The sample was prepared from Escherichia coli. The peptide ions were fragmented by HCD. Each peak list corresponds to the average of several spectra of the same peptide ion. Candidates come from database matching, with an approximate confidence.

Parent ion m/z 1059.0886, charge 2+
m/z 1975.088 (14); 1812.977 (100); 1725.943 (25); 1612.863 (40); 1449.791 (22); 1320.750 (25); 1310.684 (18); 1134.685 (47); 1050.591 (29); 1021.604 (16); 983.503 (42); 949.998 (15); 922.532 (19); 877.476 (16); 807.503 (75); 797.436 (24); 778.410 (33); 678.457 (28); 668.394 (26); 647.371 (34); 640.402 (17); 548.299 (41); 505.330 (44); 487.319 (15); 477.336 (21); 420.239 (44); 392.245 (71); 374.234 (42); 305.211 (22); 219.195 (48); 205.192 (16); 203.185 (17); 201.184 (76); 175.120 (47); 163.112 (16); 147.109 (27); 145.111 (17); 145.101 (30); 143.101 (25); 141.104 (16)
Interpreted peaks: 807.503 y4, 392.245 b1, 175.120 y1, 1134.685 y7, 505.330 b2, 983.503 b6, 1612.863 y11, 1050.591 precursor-NH3(2+), 678.457 y3, 668.394 b3, 1725.943 y12, 1320.750 y9, 797.436 b4, 1449.791 y10, 305.211 whole tag, 477.336 a2, 922.532 y5, 1310.684 b9, 640.402 a3, 1021.604 y6, 487.319 b2-H2O
Top candidate: (itraq8)-SLYEADLVDEAK(itraq8)R
Posterior probability: 0.99
Also possible: none found
Modifications: an iTRAQ 8-plex tag on the N-terminus and an iTRAQ 8-plex tag on K12
Intensity explained: 52%
Cleavages seen: 10 of 12